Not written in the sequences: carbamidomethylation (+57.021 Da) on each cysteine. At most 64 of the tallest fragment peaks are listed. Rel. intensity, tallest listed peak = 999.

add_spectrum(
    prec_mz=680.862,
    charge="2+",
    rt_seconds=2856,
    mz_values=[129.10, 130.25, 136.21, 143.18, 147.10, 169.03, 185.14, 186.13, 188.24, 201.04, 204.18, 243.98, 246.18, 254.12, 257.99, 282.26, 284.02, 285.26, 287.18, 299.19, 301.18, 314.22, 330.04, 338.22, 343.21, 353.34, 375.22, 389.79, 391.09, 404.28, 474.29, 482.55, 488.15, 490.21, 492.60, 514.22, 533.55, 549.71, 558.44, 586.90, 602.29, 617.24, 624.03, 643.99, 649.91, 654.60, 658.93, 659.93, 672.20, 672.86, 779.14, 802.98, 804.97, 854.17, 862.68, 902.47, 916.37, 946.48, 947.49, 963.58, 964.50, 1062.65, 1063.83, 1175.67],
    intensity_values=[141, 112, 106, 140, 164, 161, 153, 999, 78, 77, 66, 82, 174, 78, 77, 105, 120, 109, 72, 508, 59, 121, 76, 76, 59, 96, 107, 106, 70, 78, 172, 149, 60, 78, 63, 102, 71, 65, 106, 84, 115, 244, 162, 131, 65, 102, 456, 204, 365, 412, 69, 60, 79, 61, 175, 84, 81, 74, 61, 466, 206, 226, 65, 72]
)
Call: GQIVTCEVVEVK (confidence 99%)
PTMs: only the fixed ones | Monoisotopic mass: 1359.7068 Da | Share of listed intensity explained: 44% | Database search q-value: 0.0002 | Source protein: 30S ribosomal protein S1 (rpsA, A0A1S1P200) | Position in protein: 460-471 | Taxon: Methylorubrum extorquens | Stretches of unproven order: G1-Q2, T5-V8
Peak annotations: 186.13 b2+, 299.19 b3+, 963.58 y8+, 672.20 precursor-H2O++, 1062.65 y9+, 964.50 y8+ iso1, 246.18 y2+, 474.29 y4+, 147.10 y1+, 169.03 b2-NH3+, 482.55 y8++, 129.10 y1-H2O+, 375.22 y3+, 282.26 b3-NH3+, 946.48 y8-NH3+, 1175.67 y10+, 1063.83 y9+ iso1

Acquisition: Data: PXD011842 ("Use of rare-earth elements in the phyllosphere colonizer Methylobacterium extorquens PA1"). Species of origin: Methylorubrum extorquens PA1. Sample conditions: strain: PA1; material: bacterial cells. The digestion used trypsin. The instrument was Orbitrap Fusion, and the fragmentation method was HCD. Fragment m/z values are accurate only to about 0.5.